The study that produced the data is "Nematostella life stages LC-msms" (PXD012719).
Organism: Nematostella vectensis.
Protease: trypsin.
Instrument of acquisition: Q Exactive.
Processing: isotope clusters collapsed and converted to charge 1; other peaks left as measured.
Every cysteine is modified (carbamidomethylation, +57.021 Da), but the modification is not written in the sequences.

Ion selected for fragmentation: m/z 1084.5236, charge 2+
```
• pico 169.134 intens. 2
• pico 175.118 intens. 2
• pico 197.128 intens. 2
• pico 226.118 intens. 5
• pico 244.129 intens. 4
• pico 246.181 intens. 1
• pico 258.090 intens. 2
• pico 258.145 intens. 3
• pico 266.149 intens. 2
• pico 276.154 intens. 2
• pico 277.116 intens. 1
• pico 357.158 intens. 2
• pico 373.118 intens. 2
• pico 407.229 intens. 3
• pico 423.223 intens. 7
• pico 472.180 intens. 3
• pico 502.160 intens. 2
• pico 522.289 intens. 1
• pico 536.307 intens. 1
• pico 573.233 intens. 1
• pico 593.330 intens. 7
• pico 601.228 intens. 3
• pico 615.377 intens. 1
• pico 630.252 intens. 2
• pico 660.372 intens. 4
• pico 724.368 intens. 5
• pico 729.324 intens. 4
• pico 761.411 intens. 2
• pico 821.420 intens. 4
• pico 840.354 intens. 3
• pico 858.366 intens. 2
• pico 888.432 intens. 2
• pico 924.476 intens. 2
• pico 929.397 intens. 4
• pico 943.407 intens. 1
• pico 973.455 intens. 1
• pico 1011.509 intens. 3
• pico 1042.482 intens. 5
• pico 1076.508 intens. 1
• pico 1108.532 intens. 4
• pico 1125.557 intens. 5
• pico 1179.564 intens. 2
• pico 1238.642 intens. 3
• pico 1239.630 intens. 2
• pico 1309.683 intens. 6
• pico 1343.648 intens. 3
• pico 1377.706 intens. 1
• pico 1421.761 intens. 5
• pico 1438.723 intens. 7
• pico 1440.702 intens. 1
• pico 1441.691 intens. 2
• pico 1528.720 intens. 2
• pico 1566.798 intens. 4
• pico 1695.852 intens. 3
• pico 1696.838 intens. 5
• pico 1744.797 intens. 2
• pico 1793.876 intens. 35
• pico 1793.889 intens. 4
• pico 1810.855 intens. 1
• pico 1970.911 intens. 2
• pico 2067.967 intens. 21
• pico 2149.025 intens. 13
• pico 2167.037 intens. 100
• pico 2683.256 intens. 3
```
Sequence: GSVMPPASVYAGTEPAMFEVK
Confidence: secure, 98%
PTMs: none | Chemical formula: C97H150N22O30S2 | Error: -0.1 ppm | Explained intensity: 23% | Backbone bonds with an ion: 11 of 20 | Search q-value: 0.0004 | Protein: Tudor domain-containing protein (NEMVEDRAFT_v1g248107, A7SYL7) | Position in protein: 351-371 | Species: Nematostella vectensis | Order not shown by the fragments: G1-V3, P6-A7, V9-Y10, G12-E14, A16-M17, F18-E19, V20-K21
Matched peaks:
- 246.181: y2
- 522.289: y4
- 724.368: y6
- 821.420: y7
- 1108.532: y10
- 1179.564: y11
- 1441.691: y13
- 1528.720: y14
- 1696.838: y16
- 1793.876: y17
- 244.129: b3
- 888.432: y17-H2O(2+)
- 226.118: b3-H2O
- 357.158: b4-H2O
- 258.145: internal-ASV
- 266.149: internal-PPA